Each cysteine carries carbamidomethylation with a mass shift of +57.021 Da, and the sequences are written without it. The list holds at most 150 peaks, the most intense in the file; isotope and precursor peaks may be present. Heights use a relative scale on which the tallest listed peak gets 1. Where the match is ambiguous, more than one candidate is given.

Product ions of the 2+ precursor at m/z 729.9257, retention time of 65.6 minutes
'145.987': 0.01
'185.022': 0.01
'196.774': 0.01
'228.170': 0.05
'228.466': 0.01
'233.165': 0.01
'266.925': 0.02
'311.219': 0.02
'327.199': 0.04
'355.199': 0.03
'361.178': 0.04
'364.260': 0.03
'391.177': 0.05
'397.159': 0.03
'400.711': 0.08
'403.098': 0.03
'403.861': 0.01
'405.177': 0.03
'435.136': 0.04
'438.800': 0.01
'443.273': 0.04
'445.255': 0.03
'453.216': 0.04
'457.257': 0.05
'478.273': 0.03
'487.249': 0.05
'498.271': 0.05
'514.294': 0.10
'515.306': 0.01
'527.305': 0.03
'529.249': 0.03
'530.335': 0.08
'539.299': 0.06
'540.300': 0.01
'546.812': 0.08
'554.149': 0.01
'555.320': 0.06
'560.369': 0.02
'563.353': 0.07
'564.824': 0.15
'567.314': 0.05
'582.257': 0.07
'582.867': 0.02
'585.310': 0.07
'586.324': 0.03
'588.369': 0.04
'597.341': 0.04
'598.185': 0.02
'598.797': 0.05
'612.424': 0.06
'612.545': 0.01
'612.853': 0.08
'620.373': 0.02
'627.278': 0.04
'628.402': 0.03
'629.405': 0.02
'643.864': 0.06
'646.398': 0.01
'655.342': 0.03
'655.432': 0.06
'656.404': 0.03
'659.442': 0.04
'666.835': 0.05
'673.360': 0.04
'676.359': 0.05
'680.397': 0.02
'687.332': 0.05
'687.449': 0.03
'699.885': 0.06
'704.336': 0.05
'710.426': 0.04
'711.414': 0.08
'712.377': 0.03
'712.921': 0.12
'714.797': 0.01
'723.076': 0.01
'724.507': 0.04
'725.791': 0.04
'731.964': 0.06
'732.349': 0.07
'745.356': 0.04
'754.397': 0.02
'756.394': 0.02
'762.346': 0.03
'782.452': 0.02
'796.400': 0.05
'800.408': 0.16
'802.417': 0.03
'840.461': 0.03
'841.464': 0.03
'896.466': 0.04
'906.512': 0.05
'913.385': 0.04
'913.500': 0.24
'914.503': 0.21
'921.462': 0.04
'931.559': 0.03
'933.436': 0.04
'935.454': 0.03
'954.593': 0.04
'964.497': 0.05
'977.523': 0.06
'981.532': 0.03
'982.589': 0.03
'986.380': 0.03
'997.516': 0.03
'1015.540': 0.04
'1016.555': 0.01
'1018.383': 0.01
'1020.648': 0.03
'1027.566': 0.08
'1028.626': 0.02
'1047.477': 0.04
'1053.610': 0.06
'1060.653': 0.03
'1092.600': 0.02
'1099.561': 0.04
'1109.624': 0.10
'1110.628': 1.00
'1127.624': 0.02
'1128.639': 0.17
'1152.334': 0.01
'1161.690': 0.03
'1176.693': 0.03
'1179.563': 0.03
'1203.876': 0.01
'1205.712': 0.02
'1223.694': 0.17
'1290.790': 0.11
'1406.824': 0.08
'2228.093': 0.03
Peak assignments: 659.442 [y6], 514.294 [b5], 800.408 [b8 +ASQ], 913.500 [b9 +I], 1127.624 [b11 +IT], 567.314 [b6-18], 896.466 [b9-17], 1109.624 [b11-18], 1223.694 [b12-17], 914.503 [b9 M+1]
Matches:
* IGTELASQIITLLS | tentative, 60%
Observed mass: 1457.837 Da

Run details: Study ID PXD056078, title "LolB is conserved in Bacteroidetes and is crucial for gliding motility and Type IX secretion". This sample is of Flavobacterium johnsoniae origin. Proteins were subjected to digestion with trypsin. The peptides were measured on timsTOF Pro.